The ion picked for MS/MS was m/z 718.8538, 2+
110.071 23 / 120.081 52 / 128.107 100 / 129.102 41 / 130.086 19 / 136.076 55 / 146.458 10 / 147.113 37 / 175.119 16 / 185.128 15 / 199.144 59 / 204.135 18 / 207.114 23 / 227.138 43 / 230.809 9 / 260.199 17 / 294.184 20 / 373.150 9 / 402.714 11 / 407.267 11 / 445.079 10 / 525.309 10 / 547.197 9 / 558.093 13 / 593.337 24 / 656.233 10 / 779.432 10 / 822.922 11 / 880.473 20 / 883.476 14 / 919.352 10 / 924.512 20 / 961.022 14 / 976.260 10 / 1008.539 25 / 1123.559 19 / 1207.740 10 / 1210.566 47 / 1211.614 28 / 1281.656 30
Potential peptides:
  [Acetyl]-LASDGATWADIFK	99%
Modified residues: acetylation on the N-terminus
Precursor mass error: -3.7 ppm
Matched intensity: 57%
Protein's organism: Homo sapiens
Order not fixed by the main ion series: L1-A2, G5-A6, T7-W8, A9-D10
Assignments: y1 147.113, y2 294.184, y3 407.267, y5 593.337, y7 880.473, y9 1008.539, y10 1123.559, y11 1210.566, b2 227.138, y1-H2O 129.102, y1-NH3 130.086, a1 128.107, a2 199.144, internal-WAD 373.150, imm F 120.081

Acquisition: The sample was prepared from Homo sapiens. The protein sample was treated with trypsin for digestion. Fragmentation was carried out by HCD.